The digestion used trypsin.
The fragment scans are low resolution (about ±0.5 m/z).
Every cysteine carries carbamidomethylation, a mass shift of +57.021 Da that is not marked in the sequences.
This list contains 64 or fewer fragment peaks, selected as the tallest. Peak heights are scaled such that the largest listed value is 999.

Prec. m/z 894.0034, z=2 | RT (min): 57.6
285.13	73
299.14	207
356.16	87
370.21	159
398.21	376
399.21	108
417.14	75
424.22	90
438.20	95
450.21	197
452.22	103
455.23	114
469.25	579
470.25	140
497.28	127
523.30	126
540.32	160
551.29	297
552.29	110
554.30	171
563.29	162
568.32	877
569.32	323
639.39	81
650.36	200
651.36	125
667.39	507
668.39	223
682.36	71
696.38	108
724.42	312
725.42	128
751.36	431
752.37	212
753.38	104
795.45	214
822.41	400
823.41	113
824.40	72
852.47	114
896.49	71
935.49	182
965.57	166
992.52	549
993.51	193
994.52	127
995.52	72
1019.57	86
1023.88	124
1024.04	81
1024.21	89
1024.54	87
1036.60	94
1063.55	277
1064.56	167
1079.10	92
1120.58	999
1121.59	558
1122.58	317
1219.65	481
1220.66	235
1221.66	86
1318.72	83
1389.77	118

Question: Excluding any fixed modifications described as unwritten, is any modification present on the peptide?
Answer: No modification to report.

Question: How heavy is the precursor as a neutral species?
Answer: 1785.992 Da, found by subtracting 1.00728 from the m/z and multiplying the difference by 2.

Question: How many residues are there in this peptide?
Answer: It contains 19 residues.

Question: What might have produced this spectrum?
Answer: ALNVAVVGAGLAGMITAMK (0.99)

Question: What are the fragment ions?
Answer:
450.21 → y4
563.29 → y5
751.36 → y7
822.41 → y8
935.49 → y9
992.52 → y10
1063.55 → y11
1120.58 → y12
1219.65 → y13
1318.72 → y14
1389.77 → y15
299.14 → b3
398.21 → b4
469.25 → b5
568.32 → b6
667.39 → b7
724.42 → b8
795.45 → b9
852.47 → b10
965.57 → b11
1036.60 → b12
452.22 → b5-NH3
551.29 → b6-NH3
650.36 → b7-NH3
1019.57 → b12-NH3
370.21 → a4
540.32 → a6
639.39 → a7
696.38 → a8
399.21 → b4+i
470.25 → b5+i
552.29 → b6-NH3+i
569.32 → b6+i
668.39 → b7+i
725.42 → b8+i
752.37 → y7+i
823.41 → y8+i
993.51 → y10+i
1064.56 → y11+i
1121.59 → y12+i
1220.66 → y13+i

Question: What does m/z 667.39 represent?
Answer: That peak, m/z 667.39, is b7: the first 7 residues (ALNVAVV), charge 1+.

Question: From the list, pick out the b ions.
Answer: b3, b4, b5, b6, b7, b8, b9, b10, b11 and b12.

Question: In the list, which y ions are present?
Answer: y4, y5, y7, y8, y9, y10, y11, y12, y13, y14 and y15.